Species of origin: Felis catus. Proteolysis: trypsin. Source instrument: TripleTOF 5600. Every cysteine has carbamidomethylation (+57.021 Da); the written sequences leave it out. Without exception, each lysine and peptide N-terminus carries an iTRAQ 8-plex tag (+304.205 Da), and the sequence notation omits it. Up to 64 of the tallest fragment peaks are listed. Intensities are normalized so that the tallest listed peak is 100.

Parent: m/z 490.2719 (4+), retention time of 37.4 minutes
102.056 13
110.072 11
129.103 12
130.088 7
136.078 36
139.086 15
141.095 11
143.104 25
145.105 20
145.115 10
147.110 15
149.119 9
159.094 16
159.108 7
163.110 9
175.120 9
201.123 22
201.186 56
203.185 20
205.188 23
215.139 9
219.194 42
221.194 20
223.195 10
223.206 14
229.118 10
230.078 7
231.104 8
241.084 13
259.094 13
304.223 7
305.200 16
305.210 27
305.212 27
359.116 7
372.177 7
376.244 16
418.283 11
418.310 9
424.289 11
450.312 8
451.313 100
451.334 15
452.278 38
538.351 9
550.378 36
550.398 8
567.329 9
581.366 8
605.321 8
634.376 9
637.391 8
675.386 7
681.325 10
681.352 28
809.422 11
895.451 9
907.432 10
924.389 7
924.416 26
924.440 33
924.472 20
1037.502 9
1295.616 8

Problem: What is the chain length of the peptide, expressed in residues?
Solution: Residue count: 11.

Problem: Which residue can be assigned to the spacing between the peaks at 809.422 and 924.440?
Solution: gap=115.018; residue=aspartate (D); residue mass=115.027

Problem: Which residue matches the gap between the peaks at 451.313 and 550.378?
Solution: The gap equals 99.065 and corresponds to valine (V), which has a residue mass of 99.068.

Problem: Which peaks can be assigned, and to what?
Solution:
- 451.313: y(1)
- 550.378: y(2)
- 452.278: b(1)
- 681.352: b(3)
- 809.422: b(4)
- 924.440: b(5)
- 1037.502: b(6)
- 1295.616: b(8)
- 424.289: a(1)
- 359.116: DQD internal
- 372.177: IEE internal
- 305.212: whole tag

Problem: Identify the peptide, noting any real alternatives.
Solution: FNDQDIEEIVK - 99%

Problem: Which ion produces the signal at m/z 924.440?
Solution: m/z: 924.440 | Ion: b(5) | Description: the first 5 residues (FNDQD), charge 1+

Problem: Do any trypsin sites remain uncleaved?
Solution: None present.

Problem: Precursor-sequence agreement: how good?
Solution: The m/z should be 490.2727 in theory, so the error is -1.7 ppm.